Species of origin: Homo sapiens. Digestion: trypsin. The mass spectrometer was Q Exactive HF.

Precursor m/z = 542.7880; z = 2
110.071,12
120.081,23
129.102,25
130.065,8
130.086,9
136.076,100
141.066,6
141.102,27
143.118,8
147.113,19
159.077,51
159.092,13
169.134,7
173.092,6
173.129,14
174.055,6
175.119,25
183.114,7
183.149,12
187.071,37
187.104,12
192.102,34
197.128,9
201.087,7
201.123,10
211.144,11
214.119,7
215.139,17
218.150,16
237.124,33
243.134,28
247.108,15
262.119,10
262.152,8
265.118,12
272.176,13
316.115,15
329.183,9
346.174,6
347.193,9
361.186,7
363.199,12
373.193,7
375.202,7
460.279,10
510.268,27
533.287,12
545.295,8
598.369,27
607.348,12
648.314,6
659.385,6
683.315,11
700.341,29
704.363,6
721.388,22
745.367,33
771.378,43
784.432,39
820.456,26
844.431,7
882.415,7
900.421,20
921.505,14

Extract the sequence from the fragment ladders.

A precursor at m/z 542.7880 with charge 2+ means a neutral mass of 1083.561 Da.

y series from the C-terminal end, starting value H2O + H+ (19.018):
y1 147.113: +128.095 = K
y2 218.150: +71.037 = A
y3 347.193: +129.043 = E
y4 460.279: +113.086 = L/I
y5 607.348: +147.069 = F
y6 721.388: +114.040 = N
y7 820.456: +99.068 = V
y8 921.505: +101.049 = T
From: last y ion; to: whole peptide (MH+); difference: 163.06 = Y

matched_peptide = YTVNFLEAK; calculated_mass = 1083.560 Da. The masses do not tell L from I, so that choice is not read from the ladders.

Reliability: 0.99
Fragment matches:
  147.113 y1
  218.150 y2
  347.193 y3
  460.279 y4
  607.348 y5
  721.388 y6
  820.456 y7
  921.505 y8
  265.118 b2
  129.102 y1-H2O
  130.086 y1-NH3
  201.123 y2-NH3
  329.183 y3-H2O
  704.363 y6-NH3
  247.108 b2-H2O
  346.174 b3-H2O
  237.124 a2
  361.186 int VNF
  375.202 int NFL
  120.081 imm(F)
  136.076 imm(Y)